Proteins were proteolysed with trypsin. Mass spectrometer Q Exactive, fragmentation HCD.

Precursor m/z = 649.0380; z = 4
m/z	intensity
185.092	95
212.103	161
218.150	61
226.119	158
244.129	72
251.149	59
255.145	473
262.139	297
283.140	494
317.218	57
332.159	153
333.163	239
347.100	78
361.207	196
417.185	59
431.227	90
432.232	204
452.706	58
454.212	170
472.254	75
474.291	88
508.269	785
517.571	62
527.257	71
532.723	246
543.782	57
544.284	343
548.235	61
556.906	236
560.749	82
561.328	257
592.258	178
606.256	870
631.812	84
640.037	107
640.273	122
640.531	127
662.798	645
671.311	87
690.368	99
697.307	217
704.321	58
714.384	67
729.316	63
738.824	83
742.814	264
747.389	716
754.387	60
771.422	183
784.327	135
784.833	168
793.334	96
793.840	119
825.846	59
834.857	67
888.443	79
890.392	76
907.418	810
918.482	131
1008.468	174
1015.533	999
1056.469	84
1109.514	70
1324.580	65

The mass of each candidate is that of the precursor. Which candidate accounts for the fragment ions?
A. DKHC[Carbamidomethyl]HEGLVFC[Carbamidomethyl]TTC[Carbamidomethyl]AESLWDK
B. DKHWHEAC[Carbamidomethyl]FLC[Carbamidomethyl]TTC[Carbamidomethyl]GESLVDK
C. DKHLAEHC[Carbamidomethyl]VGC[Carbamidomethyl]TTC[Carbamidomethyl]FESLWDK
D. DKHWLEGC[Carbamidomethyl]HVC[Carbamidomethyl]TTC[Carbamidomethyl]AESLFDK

Choice B, DKHWHEAC[Carbamidomethyl]FLC[Carbamidomethyl]TTC[Carbamidomethyl]GESLVDK. Looking at matched b and y ions, we get 6 for A, 20 for B, 3 for C and 2 for D.

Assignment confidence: 0.99
Annotation: 606.256 is b9++; 907.418 is y8+; 747.389 is y7+; 662.798 is b10++; 262.139 is y2+; 742.814 is b11++; 561.328 is y5+; 532.723 is b8++; 361.207 is y3+; 1008.468 is y9+; 454.212 is y8++; 784.833 is b12-H2O++ isotope; 226.119 is b2-H2O+; 784.327 is b12-H2O++; 793.840 is b12++ isotope; 690.368 is y6+; 793.334 is b12++; 474.291 is y4+; 347.100 is internal C[Carbamidomethyl]GE; 890.392 is y8-NH3+; 244.129 is b2+; 1109.514 is y10+; 834.857 is b13-H2O++; 1324.580 is b10+; 417.185 is b6++; 704.321 is b5+; 452.706 is b7++
Likely interfering peptide: GPGAPFGGLPGQSR [z=2] - 212.103 is b3+; 283.140 is b4+; 527.257 is b6+; 544.284 is y5+; 714.384 is y7+; 754.387 is b9+; 918.482 is y9+; 1015.533 is y10+